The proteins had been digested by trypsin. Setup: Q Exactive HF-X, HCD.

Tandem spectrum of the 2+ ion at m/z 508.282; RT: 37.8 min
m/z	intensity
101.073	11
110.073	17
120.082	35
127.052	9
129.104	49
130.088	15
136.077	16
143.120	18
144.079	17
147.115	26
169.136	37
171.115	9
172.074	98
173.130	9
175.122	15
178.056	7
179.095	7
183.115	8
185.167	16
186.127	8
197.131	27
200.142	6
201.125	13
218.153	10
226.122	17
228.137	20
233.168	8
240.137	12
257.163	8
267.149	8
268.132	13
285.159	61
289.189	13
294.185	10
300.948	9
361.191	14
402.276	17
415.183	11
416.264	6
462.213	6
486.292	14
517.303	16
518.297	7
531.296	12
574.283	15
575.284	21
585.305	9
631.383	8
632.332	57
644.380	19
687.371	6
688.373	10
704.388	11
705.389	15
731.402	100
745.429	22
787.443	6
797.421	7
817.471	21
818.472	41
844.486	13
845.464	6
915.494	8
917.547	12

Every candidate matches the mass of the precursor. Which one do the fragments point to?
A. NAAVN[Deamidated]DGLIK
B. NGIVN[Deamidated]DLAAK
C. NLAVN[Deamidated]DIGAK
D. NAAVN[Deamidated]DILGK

B

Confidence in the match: 99%
Annotation: 147.115 y1 +K | 218.153 y2 +A | 289.189 y3 +A | 402.276 y4 +L | 517.303 y5 +D | 632.332 y6 +N[Deamidated] | 731.402 y7 +V | 844.486 y8 +I | 172.074 b2 +NG | 285.159 b3 +I | 129.104 y1-H2O | 130.088 y1-NH3 | 200.142 y2-H2O | 201.125 y2-NH3 | 267.149 b3-H2O | 268.132 b3-NH3 | 144.079 a2 | 257.163 a3 | 143.120 int GI-CO | 171.115 int GI